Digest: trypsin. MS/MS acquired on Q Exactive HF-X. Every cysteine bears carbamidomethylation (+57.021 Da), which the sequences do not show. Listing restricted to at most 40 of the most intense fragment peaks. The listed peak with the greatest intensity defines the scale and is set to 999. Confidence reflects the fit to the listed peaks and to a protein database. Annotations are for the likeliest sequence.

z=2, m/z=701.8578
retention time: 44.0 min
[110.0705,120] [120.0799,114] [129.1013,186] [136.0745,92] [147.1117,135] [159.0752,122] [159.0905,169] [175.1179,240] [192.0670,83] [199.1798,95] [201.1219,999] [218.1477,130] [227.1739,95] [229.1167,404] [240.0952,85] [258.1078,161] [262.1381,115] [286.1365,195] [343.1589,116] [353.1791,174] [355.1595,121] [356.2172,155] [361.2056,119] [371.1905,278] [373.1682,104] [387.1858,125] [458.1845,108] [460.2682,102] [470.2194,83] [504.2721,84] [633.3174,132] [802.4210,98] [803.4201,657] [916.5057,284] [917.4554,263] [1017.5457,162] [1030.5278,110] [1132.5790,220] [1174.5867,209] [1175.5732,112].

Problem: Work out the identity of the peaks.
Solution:
y1 +K	147.11
y2 +D	262.14
y3 +V	361.21
y4 +V	460.27
y7 +VNE	802.42
y8 +D	917.46
y9 +L	1030.53
y11 +GS	1174.59
b2 +DL	229.12
b3 +G	286.14
b4 +S	373.17
y1-H2O	129.10
b4-H2O	355.16
a2	201.12
int(VNE)	343.16
int(DVNE)	458.18

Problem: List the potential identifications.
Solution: DLGSLDVNEVVDK (99%)
Probable second peptide in the scan: TGLDTLGIETVER (2+, m/z 702.37): b2 159.08, y1 175.12, b4 387.19, y4 504.27, y5 633.32, y7 803.42, y8 916.51, y9 1017.55, y10 1132.58